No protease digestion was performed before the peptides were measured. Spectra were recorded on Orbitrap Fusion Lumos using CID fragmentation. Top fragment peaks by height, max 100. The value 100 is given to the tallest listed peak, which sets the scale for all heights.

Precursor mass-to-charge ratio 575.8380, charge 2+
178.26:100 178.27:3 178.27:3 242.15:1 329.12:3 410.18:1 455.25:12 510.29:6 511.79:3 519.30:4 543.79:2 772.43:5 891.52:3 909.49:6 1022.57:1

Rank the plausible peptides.
KLHQRVEQL
Assignment confidence: secure, 99%

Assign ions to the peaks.
ion	m/z
y7^2	455.25
b8^2	510.29
y7	909.49
y6	772.43
y8^2	511.79
b7	891.52
y8	1022.57
y2-18	242.15